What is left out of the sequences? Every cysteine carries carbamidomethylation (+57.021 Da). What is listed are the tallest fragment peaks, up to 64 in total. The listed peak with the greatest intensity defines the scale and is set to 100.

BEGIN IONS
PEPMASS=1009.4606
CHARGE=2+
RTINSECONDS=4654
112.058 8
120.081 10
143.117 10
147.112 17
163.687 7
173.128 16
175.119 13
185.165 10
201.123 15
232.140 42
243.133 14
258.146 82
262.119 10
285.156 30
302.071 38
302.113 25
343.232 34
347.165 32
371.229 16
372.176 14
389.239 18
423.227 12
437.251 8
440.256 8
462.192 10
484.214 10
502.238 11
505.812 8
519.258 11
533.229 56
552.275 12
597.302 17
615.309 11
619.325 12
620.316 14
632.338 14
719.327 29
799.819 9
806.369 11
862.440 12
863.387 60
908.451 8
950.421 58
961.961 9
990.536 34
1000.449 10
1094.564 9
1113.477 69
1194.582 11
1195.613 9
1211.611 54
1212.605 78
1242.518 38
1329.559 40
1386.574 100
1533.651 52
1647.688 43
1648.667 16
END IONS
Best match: SLGINFGSEYSGSSVADDGR
Estimated probability: 0.99
Other possibilities: -
PTMs: none; Formula: C84H128N24O34; Calculated monoisotopic mass: 2016.9025 Da; Precursor mass error: +2.1 ppm; Intensity explained: 63%; Cleavages seen: 17 of 19; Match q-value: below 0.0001; Neutral mass: 2016.907 Da
What each peak is:
- 175.119: y1+
- 232.140: y2+
- 347.165: y3+
- 462.192: y4+
- 533.229: y5+
- 719.327: y7+
- 806.369: y8+
- 863.387: y9+
- 950.421: y10+
- 1113.477: y11+
- 1242.518: y12+
- 1329.559: y13+
- 1386.574: y14+
- 1533.651: y15+
- 1647.688: y16+
- 201.123: b2+
- 258.146: b3+
- 371.229: b4+
- 632.338: b6+
- 615.309: b6-NH3+
- 173.128: a2+
- 343.232: a4+
- 1000.449: precursor-H2O++
- 262.119: internal NF
- 285.156: internal GIN
- 120.081: F immonium

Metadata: Sample from Arabidopsis thaliana. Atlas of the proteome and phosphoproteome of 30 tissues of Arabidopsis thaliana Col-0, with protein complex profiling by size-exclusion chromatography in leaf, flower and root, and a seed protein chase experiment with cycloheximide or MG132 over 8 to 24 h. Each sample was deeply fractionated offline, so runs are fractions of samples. The sample: strain: Columbia-0; genotype: wild type. Enzyme used for proteolysis: trypsin. Note that the data were acquired on Q Exactive HF with HCD fragmentation.